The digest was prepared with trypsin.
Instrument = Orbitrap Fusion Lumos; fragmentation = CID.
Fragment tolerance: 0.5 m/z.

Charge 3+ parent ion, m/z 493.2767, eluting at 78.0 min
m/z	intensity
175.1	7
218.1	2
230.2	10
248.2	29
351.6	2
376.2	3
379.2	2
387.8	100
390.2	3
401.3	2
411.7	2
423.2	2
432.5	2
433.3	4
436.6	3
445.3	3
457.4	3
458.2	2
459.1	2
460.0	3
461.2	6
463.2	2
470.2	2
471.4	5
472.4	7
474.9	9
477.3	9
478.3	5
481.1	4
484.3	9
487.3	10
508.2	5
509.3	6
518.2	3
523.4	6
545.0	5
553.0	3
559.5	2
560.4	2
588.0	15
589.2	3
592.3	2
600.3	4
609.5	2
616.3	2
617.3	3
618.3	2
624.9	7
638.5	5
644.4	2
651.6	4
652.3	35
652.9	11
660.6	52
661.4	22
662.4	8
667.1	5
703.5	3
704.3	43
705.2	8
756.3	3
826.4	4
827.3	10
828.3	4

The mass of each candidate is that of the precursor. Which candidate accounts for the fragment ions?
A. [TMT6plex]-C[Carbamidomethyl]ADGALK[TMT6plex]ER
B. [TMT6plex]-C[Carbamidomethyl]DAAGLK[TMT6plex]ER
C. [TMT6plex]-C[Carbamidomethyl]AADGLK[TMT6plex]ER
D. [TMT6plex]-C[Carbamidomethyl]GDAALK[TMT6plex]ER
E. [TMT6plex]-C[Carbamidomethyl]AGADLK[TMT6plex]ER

[TMT6plex]-C[Carbamidomethyl]AGADLK[TMT6plex]ER, candidate E.

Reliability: firm, 99%
Fragment ions: 175.1 is y1, 387.8 is y4^2, 390.2 is b1, 433.3 is a2, 445.3 is y5^2, 461.2 is b2, 487.3 is p-18^3, 509.3 is y7^2, 518.2 is b3, 545.0 is y8^2, 588.0 is b7^2, 589.2 is b4, 652.3 is b8^2, 704.3 is b5, 705.2 is b5 13C